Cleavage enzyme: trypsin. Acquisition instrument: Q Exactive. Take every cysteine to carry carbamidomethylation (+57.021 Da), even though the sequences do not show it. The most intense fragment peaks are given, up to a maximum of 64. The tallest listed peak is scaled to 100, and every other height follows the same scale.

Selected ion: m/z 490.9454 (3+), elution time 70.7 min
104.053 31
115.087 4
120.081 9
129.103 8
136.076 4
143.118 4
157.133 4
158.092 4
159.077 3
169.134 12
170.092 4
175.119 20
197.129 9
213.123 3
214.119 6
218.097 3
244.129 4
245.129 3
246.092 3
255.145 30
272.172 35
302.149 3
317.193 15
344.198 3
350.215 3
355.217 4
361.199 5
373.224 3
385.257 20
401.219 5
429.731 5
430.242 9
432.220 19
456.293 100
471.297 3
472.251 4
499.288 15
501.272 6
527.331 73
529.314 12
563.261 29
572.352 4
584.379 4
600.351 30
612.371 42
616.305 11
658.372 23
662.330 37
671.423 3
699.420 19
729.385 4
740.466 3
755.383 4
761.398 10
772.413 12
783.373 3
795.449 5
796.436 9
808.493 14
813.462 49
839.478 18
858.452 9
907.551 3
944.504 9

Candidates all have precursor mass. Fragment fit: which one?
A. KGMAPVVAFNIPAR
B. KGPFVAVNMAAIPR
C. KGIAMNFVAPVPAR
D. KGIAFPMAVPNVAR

The answer is KGPFVAVNMAAIPR, option B.

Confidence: very high
Marked peaks: 104.053 [imm. M] | 120.081 [imm. F] | 158.092 [y1-NH3] | 175.119 [y1] | 214.119 [internal VN] | 218.097 [internal NM-CO] | 245.129 [internal PF] | 246.092 [internal NM] | 255.145 [y2-NH3] | 272.172 [y2] | 302.149 [internal GPF] | 344.198 [internal PFV] | 350.215 [b7++] | 385.257 [y3] | 401.219 [internal GPFV] | 430.242 [b4] | 456.293 [y4] | 527.331 [y5] | 529.314 [b5] | 572.352 [a6] | 600.351 [b6] | 658.372 [y6] | 671.423 [a7] | 699.420 [b7] | 755.383 [y7-NH3] | 772.413 [y7] | 795.449 [b8-H2O] | 796.436 [b8-NH3] | 813.462 [b8] | 944.504 [b9]